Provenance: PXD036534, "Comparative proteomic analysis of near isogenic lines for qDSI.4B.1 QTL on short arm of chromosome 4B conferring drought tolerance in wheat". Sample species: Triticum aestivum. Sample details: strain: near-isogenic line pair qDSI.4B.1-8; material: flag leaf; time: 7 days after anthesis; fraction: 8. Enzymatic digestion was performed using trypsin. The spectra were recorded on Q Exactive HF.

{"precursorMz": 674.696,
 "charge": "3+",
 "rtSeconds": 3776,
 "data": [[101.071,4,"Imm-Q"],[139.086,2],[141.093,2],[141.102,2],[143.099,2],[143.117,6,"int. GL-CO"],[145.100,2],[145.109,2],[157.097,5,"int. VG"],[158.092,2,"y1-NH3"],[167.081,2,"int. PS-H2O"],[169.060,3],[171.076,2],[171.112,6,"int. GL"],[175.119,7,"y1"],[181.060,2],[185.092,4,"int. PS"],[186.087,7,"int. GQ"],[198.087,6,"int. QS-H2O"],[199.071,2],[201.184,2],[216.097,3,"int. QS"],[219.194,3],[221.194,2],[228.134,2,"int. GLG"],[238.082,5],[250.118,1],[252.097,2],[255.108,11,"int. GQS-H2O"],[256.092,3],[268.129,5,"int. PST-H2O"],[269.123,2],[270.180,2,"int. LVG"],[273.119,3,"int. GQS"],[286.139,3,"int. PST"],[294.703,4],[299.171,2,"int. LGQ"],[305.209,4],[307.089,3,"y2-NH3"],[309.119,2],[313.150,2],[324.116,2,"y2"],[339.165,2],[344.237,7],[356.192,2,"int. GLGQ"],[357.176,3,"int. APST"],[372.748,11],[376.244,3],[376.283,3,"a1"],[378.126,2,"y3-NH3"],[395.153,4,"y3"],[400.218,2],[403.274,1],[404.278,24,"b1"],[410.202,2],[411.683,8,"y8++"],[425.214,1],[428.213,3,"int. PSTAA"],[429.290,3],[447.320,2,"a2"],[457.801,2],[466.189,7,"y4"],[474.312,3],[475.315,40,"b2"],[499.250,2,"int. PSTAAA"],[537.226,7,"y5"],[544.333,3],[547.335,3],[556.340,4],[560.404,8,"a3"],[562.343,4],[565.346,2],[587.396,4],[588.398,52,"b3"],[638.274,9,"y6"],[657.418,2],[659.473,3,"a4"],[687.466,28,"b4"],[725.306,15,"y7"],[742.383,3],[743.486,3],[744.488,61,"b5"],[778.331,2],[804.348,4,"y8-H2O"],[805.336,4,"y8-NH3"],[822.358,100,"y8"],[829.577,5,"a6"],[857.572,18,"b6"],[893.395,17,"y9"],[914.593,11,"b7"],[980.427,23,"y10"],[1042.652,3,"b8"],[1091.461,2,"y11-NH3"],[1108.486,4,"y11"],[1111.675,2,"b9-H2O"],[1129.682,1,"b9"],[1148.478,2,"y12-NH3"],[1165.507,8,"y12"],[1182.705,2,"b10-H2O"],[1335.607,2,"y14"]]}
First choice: (itraq8)-VALVGLGQSAPSTAAAC(mmts)R
Assignment confidence: almost certain
Elemental formula: C78[13C]7H148N25[15N]O26S2; Calculated mass: 2021.0705 Da; Share of listed intensity explained: 83%; Backbone bonds with an ion: 17 of 17; Precursor neutral mass: 2021.066 Da; Order not fixed by the main ion series: none